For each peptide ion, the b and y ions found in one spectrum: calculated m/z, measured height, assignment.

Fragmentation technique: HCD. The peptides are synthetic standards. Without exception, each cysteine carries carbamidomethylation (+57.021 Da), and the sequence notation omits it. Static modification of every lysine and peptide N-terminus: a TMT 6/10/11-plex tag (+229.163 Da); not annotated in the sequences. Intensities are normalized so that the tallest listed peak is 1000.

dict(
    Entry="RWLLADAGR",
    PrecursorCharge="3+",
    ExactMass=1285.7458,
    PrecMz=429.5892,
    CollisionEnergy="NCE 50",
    mass=[175.119, 193.639, 232.140, 286.679, 303.178, 343.221, 386.271, 399.763, 418.204, 435.282, 489.242, 492.795, 572.351, 602.326, 685.435, 715.410, 798.519],
    intensity=[885, 448, 115, 104, 1000, 73, 406, 62, 115, 42, 135, 42, 42, 52, 42, 31, 21],
    ion=["y1", "b1++", "y2", "b2++", "y3", "b3++", "b1", "b4++", "y4", "b5++", "y5", "b6++", "b2", "y6", "b3", "y7", "b4"]
)

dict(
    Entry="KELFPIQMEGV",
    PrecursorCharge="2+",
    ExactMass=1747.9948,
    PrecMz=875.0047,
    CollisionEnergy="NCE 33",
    mass=[118.086, 175.108, 304.150, 435.191, 537.342, 563.249, 587.428, 593.884, 657.913, 716.471, 723.433, 773.386, 787.954, 816.465, 829.555, 976.623, 1073.676, 1186.760, 1314.819],
    intensity=[20, 20, 30, 40, 210, 30, 80, 370, 1000, 70, 260, 60, 400, 140, 130, 320, 30, 140, 80],
    ion=["y1", "y2", "y3", "y4", "b5++", "y5", "b1", "b6++", "b7++", "b2", "b8++", "y7", "b9++", "b10++", "b3", "b4", "b5", "b6", "b7"]
)

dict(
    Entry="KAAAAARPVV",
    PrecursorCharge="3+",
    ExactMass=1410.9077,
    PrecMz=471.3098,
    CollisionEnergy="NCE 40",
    mass=[118.086, 217.155, 294.218, 314.207, 329.736, 365.255, 400.773, 436.292, 471.810, 541.346, 549.861, 612.383, 683.420, 754.457, 825.494],
    intensity=[60, 70, 220, 250, 200, 270, 540, 900, 500, 1000, 40, 60, 130, 130, 250],
    ion=["y1", "y2", "b1++", "y3", "b2++", "b3++", "b4++", "b5++", "b6++", "y5", "b7++", "y6", "y7", "y8", "y9"]
)

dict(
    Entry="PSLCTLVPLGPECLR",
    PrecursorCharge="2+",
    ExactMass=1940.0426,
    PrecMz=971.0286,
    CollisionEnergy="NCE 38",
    mass=[175.119, 288.203, 327.223, 414.255, 448.234, 527.339, 577.276, 674.329, 687.370, 731.350, 788.417, 844.435, 901.501, 941.487, 1000.570, 1040.556, 1153.640, 1210.707, 1254.688, 1267.728, 1414.718, 1527.802, 1614.834, 1766.938],
    intensity=[510, 120, 30, 720, 380, 360, 10, 130, 330, 200, 530, 50, 770, 1000, 720, 210, 120, 70, 120, 30, 160, 60, 30, 20],
    ion=["y1", "y2", "b1", "b2", "y3", "b3", "y4", "y5", "b4", "y6", "b5", "y7", "b6", "y8", "b7", "y9", "y10", "b9", "y11", "b10", "y12", "y13", "y14", "b14"]
)

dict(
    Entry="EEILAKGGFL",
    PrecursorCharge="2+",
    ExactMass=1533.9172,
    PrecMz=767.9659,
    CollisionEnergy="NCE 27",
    mass=[359.213, 488.255, 571.863, 600.374, 601.339, 628.884, 702.419, 714.424, 750.471, 785.461, 821.508, 934.592, 1047.676, 1176.719],
    intensity=[280, 360, 750, 230, 310, 380, 1000, 280, 260, 200, 320, 200, 160, 100],
    ion=["b1", "b2", "b6++", "b7++", "b3", "b8++", "b9++", "b4", "y5", "b5", "y6", "y7", "y8", "y9"]
)

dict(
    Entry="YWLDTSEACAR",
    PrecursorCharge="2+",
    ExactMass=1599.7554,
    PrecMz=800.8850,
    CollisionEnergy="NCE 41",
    mass=[175.119, 246.156, 393.234, 406.187, 477.224, 579.313, 606.266, 692.397, 693.298, 794.346, 807.424, 908.472, 909.373, 995.504, 1022.457, 1124.546, 1208.536],
    intensity=[1000, 190, 970, 110, 570, 550, 60, 230, 140, 870, 620, 120, 120, 140, 160, 130, 210],
    ion=["y1", "y2", "b1", "y3", "y4", "b2", "y5", "b3", "y6", "y7", "b4", "b5", "y8", "b6", "y9", "b7", "y10"]
)

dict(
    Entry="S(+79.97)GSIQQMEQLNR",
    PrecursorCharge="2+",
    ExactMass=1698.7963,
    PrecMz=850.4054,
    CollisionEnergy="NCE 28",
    mass=[175.119, 289.162, 397.169, 402.246, 530.305, 659.347, 782.365, 790.388, 910.423, 918.446, 1041.464, 1046.505, 1159.589, 1170.506, 1246.621, 1303.642],
    intensity=[1000, 180, 550, 170, 670, 250, 270, 470, 260, 320, 100, 520, 180, 150, 120, 480],
    ion=["y1", "y2", "b1", "y3", "y4", "y5", "b5", "y6", "b6", "y7", "b7", "y8", "y9", "b8", "y10", "y11"]
)

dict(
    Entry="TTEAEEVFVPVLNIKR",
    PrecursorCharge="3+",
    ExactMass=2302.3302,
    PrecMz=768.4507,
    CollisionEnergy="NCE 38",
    mass=[175.119, 331.218, 380.256, 432.266, 436.798, 486.332, 532.377, 534.858, 561.308, 584.392, 632.345, 657.927, 707.461, 759.504, 761.388, 771.982, 836.503, 872.022, 872.588, 890.430, 936.543, 971.656, 989.499, 1065.117, 1068.709, 1136.567, 1167.777, 1235.636, 1314.846],
    intensity=[192, 192, 21, 85, 43, 32, 32, 979, 287, 192, 309, 96, 74, 117, 394, 53, 32, 53, 106, 925, 21, 43, 542, 96, 1000, 223, 106, 96, 85],
    ion=["y1", "b1", "y4++", "b2", "y5++", "y6++", "y2", "y7++", "b3", "y8++", "b4", "y9++", "y10++", "y4", "b5", "y11++", "y12++", "y13++", "y5", "b6", "y14++", "y6", "b7", "b15++", "y7", "b8", "y8", "b9", "y9"]
)